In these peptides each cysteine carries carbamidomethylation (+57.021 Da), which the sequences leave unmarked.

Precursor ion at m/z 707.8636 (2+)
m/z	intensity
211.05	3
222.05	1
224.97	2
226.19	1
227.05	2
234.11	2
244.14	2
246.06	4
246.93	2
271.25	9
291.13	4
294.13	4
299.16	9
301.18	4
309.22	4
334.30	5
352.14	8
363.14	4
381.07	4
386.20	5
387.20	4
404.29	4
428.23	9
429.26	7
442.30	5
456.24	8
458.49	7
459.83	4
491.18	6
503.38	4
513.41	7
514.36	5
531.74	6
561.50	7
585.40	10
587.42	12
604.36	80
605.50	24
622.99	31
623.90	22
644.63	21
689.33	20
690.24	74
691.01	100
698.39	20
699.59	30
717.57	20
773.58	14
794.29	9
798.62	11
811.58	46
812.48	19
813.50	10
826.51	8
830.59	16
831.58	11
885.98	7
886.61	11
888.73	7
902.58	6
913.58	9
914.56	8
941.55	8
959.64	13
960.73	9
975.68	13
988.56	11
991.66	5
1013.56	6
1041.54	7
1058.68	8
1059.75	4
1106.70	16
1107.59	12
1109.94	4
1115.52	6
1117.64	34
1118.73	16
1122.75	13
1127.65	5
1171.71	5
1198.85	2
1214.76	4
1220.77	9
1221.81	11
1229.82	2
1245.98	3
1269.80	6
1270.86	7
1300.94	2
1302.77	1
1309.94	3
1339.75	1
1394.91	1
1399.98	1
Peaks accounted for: {"y6": 604.36, "y7 +L": 717.57, "y8 +L": 830.59, "y9 +E": 959.64, "y10 +F": 1106.70, "y11 +N": 1220.77, "b3 +GHN": 309.22, "b4 +F": 456.24, "b5 +E": 585.40, "b6 +L": 698.39, "b7 +L": 811.58, "y6-NH3": 587.42, "y9-H2O": 941.55, "y12-H2O": 1339.75, "b3-H2O": 291.13, "a4": 428.23, "y6 iso1": 605.50, "b7 iso1": 812.48, "y8 iso1": 831.58, "y9 iso1": 960.73, "y10 iso1": 1107.59}
Possible peptides:
1. GHNFELLPFGAGR - 0.99
Chemical formula: C65H95N19O17
Precursor error: -1.9 ppm
Matched intensity: 33%
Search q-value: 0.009
Observed mass: 1413.713 Da

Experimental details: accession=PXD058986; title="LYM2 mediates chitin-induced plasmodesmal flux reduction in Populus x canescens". Sample: Populus tremula x Populus alba. Experimental condition: strain: INRA 717-1B4; material: leaf; extract: chitin bead affinity pull-down, SDS-PAGE gel slice in-gel tryptic digest. Enzymatic digestion was performed using trypsin. Instrument: LTQ Orbitrap Velos. Low-resolution MS/MS; allow 0.5 m/z on fragment masses.